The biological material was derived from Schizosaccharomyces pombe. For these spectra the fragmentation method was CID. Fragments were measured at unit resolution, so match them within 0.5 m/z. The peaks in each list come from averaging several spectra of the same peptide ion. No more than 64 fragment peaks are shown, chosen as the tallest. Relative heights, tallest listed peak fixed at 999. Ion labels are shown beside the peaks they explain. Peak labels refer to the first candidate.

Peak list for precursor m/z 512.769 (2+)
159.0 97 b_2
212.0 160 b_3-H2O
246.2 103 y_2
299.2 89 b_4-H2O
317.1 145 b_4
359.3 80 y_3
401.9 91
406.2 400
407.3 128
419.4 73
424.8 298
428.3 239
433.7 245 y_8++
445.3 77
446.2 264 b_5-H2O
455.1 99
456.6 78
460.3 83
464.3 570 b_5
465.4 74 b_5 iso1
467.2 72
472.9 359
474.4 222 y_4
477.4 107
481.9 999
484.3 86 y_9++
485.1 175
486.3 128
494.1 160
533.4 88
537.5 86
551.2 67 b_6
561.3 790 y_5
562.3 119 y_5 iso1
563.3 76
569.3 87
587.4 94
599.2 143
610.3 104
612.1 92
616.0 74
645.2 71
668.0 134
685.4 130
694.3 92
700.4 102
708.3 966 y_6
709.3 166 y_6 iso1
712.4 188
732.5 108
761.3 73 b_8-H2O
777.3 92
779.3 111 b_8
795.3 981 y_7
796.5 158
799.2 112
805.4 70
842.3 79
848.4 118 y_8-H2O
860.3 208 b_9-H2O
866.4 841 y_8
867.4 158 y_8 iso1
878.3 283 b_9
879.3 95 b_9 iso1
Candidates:
- GTASFSDIVK (0.99)
Mods: none
Molecular formula: C45H73N11O16
Calculated monoisotopic mass: 1023.5237 Da
Explained intensity: 55%
Backbone bonds with an ion: 9 of 9
Protein: Homoserine dehydrogenase (hom6, O94671)
Organism: Schizosaccharomyces pombe